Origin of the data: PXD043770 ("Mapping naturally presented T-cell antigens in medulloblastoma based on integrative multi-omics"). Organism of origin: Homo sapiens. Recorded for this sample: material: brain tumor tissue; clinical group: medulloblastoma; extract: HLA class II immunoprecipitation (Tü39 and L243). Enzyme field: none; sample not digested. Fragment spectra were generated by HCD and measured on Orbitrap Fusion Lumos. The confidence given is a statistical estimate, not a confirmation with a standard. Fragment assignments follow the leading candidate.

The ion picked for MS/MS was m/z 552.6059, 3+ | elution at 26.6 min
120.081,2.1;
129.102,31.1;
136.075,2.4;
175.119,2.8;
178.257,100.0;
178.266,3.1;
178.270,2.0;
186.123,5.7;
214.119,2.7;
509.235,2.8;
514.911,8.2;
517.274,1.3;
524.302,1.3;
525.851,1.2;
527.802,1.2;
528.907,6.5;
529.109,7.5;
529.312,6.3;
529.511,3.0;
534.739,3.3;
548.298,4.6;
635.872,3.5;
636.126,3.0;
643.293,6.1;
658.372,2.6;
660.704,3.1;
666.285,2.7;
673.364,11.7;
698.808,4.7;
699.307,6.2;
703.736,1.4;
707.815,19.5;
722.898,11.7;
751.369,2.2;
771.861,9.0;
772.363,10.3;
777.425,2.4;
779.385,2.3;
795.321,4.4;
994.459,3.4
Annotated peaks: F immonium at 120.081; Y immonium at 136.075; y1 at 175.119; y12^3+ at 514.911; y10^2+ at 643.293; y5 at 666.285; y11-H2O^2+ at 698.808; y11-NH3^2+ at 699.307; y11^2+ at 707.815; y12^2+ at 771.861; y12^2+ isotope at 772.363; y6 at 795.321; y8 at 994.459
Assignment: IKEYQAKENDFDR
Reliability: 99%
Molecular formula: C72H110N20O25
Theoretical neutral mass: 1654.7951 Da
Explained intensity: 26%
Taxon: Homo sapiens
Residues whose order the peaks leave open: Y4-Q5, A6-K7, N9-D12